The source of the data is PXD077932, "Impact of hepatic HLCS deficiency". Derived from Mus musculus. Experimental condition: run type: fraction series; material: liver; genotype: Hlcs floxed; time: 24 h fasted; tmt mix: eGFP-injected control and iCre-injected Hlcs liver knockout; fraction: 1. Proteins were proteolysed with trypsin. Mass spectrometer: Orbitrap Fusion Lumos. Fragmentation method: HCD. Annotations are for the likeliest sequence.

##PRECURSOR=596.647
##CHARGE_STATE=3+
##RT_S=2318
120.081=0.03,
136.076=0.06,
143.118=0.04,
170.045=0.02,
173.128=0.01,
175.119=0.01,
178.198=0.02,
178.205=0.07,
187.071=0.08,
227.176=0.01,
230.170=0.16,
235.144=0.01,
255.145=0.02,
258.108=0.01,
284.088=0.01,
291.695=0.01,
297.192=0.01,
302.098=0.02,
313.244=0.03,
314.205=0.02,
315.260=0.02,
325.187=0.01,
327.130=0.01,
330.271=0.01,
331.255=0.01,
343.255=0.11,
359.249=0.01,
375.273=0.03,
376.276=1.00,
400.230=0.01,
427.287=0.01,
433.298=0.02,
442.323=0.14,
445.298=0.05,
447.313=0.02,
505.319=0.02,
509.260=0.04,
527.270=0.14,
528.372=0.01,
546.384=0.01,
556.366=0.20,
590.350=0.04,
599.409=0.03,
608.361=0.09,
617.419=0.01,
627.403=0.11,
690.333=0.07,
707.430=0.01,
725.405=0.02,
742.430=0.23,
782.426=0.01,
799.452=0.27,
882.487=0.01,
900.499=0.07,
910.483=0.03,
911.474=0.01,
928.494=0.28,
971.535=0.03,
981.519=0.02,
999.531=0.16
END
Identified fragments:
136.076 Y immonium
187.071 AD internal
230.170 tag ion
258.108 GEA internal
284.088 DGE-H2O internal
302.098 DGE internal
315.260 a1
343.255 b1
359.249 y1-NH3
376.276 y1
442.323 b2
509.260 y2-H2O
527.270 y2
528.372 a3
556.366 b3
599.409 a4
627.403 b4
690.333 y3
725.405 b5-NH3
742.430 b5
782.426 b6-NH3
799.452 b6
900.499 a7
910.483 b7-H2O
911.474 b7-NH3
928.494 b7
971.535 a8
981.519 b8-H2O
999.531 b8
Ranking:
* (tmt)-LVNADGEAVYC(triox)K(tmt) (confidence 90%)
Modifications: a TMT 6/10/11-plex tag on the N-terminus, trioxidation on C11 and a TMT 6/10/11-plex tag on K12; Chemical formula: C71[13C]8H128N16[15N]2O26S; Calculated monoisotopic mass: 1786.9177 Da; Matched intensity: 83%; Bond coverage: 11 of 11